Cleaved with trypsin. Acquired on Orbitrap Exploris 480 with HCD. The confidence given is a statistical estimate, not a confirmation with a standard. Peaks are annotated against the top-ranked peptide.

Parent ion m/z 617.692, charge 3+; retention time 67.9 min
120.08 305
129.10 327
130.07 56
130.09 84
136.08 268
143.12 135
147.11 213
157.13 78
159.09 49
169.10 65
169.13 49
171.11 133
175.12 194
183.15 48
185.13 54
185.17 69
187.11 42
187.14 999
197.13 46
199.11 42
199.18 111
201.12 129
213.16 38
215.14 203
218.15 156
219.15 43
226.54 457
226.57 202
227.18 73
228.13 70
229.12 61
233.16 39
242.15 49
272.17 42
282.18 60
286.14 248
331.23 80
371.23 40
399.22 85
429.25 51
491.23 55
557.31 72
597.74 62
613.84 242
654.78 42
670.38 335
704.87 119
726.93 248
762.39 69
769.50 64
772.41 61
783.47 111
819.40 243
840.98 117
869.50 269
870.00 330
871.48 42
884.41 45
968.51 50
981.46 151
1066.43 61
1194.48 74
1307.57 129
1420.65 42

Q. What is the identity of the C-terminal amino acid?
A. Residue: arginine (R).

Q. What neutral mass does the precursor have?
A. Using (m/z − 1.00728) × 3, the mass is 1850.054 Da.

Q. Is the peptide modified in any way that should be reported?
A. Yes - carbamidomethylation on C12.

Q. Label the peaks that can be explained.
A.
* 143.12 = a2+
* 171.11 = b2+
* 175.12 = y1+
* 286.14 = b3+
* 371.23 = a4+
* 399.22 = b4+
* 557.31 = y9++
* 613.84 = y10++
* 670.38 = y11++
* 726.93 = y12++
* 772.41 = y6+
* 783.47 = y13++
* 840.98 = y14++
* 869.50 = y15++
* 870.00 = y15++ M+1
* 968.51 = y8-NH3+

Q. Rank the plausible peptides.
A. IGDLLILQGRPC[+57.0215]QVIR
Assignment confidence: confident, 99%
Close rivals: none

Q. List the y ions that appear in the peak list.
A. y1, y6, y9, y10, y11, y12, y13, y14 and y15.

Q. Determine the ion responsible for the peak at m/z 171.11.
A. The peak at m/z 171.11 is the ion b2+, which here means the first 2 residues (IG), charge 1+.